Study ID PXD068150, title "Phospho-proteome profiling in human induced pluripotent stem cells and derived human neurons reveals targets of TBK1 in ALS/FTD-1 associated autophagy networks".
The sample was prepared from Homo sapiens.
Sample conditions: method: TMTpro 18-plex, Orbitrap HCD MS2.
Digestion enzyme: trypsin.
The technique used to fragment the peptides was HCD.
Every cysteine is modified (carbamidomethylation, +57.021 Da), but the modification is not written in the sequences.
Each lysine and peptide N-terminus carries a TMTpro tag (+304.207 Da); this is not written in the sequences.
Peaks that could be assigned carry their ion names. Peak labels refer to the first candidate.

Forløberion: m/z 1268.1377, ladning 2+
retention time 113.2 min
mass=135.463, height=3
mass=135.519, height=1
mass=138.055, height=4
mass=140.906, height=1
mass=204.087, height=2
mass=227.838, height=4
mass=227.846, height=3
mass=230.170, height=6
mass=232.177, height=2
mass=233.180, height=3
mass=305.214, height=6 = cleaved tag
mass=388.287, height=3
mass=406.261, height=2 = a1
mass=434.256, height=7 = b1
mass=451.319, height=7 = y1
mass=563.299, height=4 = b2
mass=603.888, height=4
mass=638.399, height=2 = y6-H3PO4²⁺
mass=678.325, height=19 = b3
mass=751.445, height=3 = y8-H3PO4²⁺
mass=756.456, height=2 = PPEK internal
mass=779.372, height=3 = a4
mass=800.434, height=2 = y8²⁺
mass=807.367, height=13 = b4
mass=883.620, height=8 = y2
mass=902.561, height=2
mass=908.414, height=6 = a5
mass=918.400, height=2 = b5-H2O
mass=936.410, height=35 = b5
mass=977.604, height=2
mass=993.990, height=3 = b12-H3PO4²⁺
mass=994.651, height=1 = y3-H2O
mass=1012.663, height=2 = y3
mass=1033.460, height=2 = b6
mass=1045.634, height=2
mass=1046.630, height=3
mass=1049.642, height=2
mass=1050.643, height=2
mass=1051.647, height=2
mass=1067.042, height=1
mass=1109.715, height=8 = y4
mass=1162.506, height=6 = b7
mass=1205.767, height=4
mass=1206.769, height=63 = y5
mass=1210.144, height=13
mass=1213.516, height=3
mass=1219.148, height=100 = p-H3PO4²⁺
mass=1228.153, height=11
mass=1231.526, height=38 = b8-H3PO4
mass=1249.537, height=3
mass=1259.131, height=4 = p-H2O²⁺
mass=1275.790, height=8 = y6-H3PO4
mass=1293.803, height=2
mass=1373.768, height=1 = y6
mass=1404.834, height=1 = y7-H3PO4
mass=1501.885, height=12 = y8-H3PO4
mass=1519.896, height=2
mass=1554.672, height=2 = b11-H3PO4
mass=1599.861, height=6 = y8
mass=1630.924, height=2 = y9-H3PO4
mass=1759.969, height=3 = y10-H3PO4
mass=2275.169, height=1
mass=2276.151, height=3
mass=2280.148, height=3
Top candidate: EEDEEPES(+79.97)PPEKK
Est. probability: 99%
Formula: C88[13C]21H175N18[15N]6O41P | Calculated monoisotopic mass: 2534.2611 Da | Precursor mass error: -0.1 ppm | Backbone bonds with an ion: 12 of 12 | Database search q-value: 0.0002 | Protein match: Nuclear ubiquitous casein and cyclin-dependent kinase substrate 1 (NUCKS1, Q9H1E3) | Species: Homo sapiens | Order not shown by the fragments: none